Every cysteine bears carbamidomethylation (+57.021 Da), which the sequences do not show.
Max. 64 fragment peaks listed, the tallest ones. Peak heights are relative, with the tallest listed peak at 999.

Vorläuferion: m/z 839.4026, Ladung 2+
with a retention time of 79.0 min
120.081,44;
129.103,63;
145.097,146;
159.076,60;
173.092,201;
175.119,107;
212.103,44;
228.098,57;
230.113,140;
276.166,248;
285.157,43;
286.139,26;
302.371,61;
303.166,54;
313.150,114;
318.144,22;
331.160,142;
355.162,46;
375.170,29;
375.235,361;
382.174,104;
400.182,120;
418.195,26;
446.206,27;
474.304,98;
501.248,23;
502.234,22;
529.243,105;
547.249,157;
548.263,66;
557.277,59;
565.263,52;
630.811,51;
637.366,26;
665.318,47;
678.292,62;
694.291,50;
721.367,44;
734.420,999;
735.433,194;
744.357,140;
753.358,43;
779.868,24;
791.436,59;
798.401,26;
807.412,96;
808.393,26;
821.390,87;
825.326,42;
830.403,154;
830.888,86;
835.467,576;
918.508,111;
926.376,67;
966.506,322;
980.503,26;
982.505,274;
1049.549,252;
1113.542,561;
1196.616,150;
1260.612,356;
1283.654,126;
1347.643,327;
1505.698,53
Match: TAGTSFMM(+15.99)TPYVVTR [moderate]; or TAGTSFM(+15.99)MTPYVVTR [very low]
Neutral mass: 1676.791 Da
Fragment assignments under the best match:
120.081,immonium F
145.097,a(2)
159.076,int. GT
173.092,b(2)
175.119,y(1)
212.103,b(3)-H2O
230.113,b(3)
276.166,y(2)
303.166,a(4)
313.150,b(4)-H2O
331.160,b(4)
375.235,y(3)
400.182,b(5)-H2O
418.195,b(5)
474.304,y(4)
547.249,b(6)-H2O
557.277,y(9)^2+
565.263,b(6)
630.811,y(10)^2+
637.366,y(5)
665.318,y(11)-H2O^2+
678.292,b(7)-H2O
734.420,y(6)
744.357,y(13)-H2O^2+
753.358,y(13)^2+
779.868,y(14)-H2O^2+
825.326,b(8)-H2O
830.403,p-H2O^2+
830.888,p-NH3^2+
835.467,y(7)
918.508,y(8)-CH4SO
926.376,b(9)-H2O
982.505,y(8)
1049.549,y(9)-CH4SO
1113.542,y(9)
1196.616,y(10)-CH4SO
1260.612,y(10)
1283.654,y(11)-CH4SO
1347.643,y(11)
1505.698,y(13)

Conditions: Source organism: Homo sapiens. Sample conditions: material: cultured breast cancer cells. The protein sample was treated with trypsin for digestion. The experiment used HCD for fragmentation.